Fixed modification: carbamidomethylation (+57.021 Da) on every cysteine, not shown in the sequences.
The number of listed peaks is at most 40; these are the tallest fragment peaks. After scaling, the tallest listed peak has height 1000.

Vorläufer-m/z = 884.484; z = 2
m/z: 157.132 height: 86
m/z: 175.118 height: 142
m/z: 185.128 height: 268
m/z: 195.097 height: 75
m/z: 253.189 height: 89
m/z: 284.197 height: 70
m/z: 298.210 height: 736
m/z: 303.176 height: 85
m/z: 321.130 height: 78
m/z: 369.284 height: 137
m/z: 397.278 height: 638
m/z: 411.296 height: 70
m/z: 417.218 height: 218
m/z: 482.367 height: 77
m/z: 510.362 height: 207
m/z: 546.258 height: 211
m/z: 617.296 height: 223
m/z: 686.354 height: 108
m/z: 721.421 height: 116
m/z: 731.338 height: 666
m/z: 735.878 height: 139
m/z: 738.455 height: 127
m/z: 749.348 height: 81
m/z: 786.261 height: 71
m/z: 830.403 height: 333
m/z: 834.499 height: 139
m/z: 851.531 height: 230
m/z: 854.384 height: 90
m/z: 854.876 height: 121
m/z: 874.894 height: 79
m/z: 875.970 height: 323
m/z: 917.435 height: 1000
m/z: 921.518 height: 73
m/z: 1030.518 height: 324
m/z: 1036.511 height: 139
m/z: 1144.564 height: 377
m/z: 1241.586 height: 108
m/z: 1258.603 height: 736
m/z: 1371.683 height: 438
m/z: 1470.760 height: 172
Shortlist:
1. ALIVLNNLSVNAENQR	0.99
PTMs: none
Chemical formula: C75H130N24O25
Monoisotopic mass: 1766.9639 Da
Protein match: Armadillo repeat-containing X-linked protein 3 (ARMCX3, Q9UH62)
Protein positions: 183-198
Protein's organism: Homo sapiens
Measured neutral mass: 1766.953 Da
Order not shown by the fragments: A1-L2
Peak assignments: 157.132 a2 | 175.118 y1 | 185.128 b2 | 298.210 b3 | 303.176 y2 | 369.284 a4 | 397.278 b4 | 417.218 y3 | 482.367 a5 | 510.362 b5 | 546.258 y4 | 617.296 y5 | 686.354 y12 2+ | 721.421 b7-NH3 | 731.338 y6 | 735.878 y13 2+ | 738.455 b7 | 830.403 y7 | 834.499 b8-NH3 | 851.531 b8 | 875.970 prec-NH3 2+ | 917.435 y8 | 1030.518 y9 | 1144.564 y10 | 1241.586 y11-NH3 | 1258.603 y11 | 1371.683 y12 | 1470.760 y13

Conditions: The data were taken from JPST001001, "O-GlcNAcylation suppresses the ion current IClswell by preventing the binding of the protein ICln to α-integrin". This one is from Homo sapiens. Digestion was done with trypsin. MS/MS acquired on Q Exactive.